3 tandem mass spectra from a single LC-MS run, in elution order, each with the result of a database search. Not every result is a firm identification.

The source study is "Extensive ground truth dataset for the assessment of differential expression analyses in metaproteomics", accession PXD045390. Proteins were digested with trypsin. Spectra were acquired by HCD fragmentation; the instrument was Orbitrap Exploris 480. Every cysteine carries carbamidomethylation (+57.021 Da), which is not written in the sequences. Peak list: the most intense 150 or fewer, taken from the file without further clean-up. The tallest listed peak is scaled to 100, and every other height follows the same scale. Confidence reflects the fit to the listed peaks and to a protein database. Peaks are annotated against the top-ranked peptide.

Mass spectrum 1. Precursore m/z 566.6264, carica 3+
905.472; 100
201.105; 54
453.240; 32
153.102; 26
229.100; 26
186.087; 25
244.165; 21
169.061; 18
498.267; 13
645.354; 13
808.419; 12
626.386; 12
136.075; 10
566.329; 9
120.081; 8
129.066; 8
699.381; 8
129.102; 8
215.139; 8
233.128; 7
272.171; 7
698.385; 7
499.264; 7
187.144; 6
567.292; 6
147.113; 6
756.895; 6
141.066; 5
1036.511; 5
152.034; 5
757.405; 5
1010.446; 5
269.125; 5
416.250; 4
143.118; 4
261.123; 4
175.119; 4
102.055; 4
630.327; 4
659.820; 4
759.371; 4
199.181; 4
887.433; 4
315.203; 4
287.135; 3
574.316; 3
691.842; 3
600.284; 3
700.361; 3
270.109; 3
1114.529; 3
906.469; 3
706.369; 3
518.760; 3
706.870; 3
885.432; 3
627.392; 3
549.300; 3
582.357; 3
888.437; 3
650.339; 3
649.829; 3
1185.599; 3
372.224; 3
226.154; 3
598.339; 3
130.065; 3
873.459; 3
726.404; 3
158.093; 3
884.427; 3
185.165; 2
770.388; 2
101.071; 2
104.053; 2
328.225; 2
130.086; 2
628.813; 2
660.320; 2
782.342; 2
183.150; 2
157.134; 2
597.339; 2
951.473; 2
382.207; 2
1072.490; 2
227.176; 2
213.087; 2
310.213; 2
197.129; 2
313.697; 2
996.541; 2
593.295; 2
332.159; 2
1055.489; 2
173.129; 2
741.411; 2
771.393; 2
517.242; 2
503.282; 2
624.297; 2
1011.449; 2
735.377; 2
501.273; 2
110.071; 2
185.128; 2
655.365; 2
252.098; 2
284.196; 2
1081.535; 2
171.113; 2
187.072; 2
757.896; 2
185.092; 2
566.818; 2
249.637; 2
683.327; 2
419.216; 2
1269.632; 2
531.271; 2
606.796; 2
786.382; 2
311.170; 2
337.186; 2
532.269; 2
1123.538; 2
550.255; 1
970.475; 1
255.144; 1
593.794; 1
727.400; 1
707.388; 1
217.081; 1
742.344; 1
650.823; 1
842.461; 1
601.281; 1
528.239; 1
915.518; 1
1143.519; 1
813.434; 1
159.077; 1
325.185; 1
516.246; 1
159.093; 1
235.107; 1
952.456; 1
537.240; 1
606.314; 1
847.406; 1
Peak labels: -
Sequence: not identified
Part of the spectrum fits: M[+15.9949]PLNQVANITVPEPR, 3+, precursor 565.63. Ions: y1 175.12, y2 272.17, y4 498.27, y5 597.34, b5 600.28, y6 698.39, b7 770.39, b8 884.43, y9 996.54

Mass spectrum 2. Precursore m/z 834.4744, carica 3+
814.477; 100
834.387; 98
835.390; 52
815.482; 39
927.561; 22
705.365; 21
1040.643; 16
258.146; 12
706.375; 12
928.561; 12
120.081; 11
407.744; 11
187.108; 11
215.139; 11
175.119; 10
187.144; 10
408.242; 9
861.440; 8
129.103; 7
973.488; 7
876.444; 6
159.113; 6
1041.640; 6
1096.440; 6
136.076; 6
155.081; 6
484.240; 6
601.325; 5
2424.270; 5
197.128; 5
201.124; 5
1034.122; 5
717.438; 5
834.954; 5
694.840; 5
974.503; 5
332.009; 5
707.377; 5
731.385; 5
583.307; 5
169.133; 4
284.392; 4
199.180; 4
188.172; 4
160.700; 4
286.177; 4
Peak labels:
m/z 120.08: immonium F
m/z 155.08: internal-PG
m/z 175.12: y1
m/z 187.14: a2
m/z 197.13: b2-H2O
m/z 201.12: internal-VT
m/z 215.14: b2
m/z 258.15: internal-GVT
m/z 286.18: b3
m/z 407.74: y8^2
m/z 408.24: y8^2 M+1
m/z 484.24: b5-H2O
m/z 583.31: b6-H2O
m/z 601.33: b6
m/z 814.48: y8
m/z 815.48: y8 M+1
m/z 876.44: b9
m/z 927.56: y9
m/z 928.56: y9 M+1
m/z 1040.64: y10
m/z 1041.64: y10 M+1
Sequence: TLASEVAGFGVTTNLLLPGSILTAR
Posterior probability: 90%
Precursor error: +4.5 ppm; Intensity explained: 51%; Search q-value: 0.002

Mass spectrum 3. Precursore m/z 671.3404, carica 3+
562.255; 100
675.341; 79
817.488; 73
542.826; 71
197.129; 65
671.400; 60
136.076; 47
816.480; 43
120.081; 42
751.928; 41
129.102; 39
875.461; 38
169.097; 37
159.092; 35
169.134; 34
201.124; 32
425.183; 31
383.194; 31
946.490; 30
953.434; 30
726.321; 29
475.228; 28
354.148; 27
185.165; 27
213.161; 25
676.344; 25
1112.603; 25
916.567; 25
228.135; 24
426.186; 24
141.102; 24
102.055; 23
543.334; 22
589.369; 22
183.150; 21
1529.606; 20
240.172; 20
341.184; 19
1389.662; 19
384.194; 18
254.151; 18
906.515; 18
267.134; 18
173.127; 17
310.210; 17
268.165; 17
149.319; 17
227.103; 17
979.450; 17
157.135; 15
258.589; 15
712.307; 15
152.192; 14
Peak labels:
m/z 228.14: b3
m/z 254.15: internal-GVP
m/z 268.17: internal-IGP
m/z 383.19: internal-DIGP
m/z 475.23: y4
m/z 562.26: y5
m/z 675.34: y6
m/z 676.34: y6 M+1
m/z 875.46: y8
m/z 946.49: y9
m/z 953.43: b10
Sequence: AGVPDDIGPMIASLLSDANR
Posterior probability: 90%
Precursor error: -2.5 ppm; Intensity explained: 26%; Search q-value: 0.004